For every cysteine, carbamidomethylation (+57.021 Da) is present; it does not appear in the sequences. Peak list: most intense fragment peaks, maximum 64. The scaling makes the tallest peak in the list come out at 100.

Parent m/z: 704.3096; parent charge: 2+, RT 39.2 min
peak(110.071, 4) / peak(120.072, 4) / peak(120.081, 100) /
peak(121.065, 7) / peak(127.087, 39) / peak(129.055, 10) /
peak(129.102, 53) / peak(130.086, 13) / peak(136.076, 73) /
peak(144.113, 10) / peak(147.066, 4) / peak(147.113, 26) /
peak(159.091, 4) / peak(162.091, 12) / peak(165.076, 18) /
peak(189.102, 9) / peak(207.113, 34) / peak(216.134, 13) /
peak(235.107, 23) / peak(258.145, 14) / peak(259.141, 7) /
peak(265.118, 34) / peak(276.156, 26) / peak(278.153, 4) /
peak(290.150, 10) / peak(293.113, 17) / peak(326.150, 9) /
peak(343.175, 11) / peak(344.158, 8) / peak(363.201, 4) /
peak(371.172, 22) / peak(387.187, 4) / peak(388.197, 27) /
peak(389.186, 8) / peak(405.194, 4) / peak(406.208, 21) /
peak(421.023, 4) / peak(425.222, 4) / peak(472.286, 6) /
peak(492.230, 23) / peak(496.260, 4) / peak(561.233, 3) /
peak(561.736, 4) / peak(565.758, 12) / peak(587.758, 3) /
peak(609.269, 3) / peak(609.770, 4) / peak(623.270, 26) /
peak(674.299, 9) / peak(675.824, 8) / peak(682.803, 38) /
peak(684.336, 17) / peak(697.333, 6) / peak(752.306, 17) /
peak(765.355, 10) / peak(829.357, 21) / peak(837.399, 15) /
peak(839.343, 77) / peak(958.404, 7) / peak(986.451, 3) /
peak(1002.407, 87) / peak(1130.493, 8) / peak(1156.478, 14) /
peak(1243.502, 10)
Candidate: (+43.01)-FSKYSEMSEEK
Certainty: very high
Modified residues: carbamylation on the N-terminus | Molecular formula: C60H90N14O23S | Mass error: +1.6 ppm | Protein: U2 snRNP-associated SURP motif-containing protein (U2SURP, O15042) | Protein positions: 830-840 | Organism: Homo sapiens | Stretches of unproven order: none
Annotation:
- 120.081: imm F
- 129.102: y(1)-H2O
- 130.086: y(1)-NH3
- 136.076: imm Y
- 147.113: y(1)
- 216.134: int(SK)
- 258.145: y(2)-H2O
- 276.156: y(2)
- 387.187: y(3)-H2O
- 388.197: b(3)-H2O
- 389.186: b(3)-NH3
- 405.194: y(3)
- 406.208: b(3)
- 492.230: y(4)
- 565.758: y(9)^2
- 609.269: y(10)^2
- 609.770: y(10)^2 13C
- 623.270: y(5)
- 752.306: y(6)
- 839.343: y(7)
- 1002.407: y(8)
- 1130.493: y(9)
- 1243.502: b(10)-H2O

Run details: Sampled organism(s): Homo sapiens. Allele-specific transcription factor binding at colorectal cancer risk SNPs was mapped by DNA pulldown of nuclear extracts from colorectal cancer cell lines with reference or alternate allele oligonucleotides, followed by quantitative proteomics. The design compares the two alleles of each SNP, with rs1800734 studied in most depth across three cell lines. Sample conditions: strain: LoVo. Proteolysis was carried out with trypsin. The experiment used HCD for fragmentation.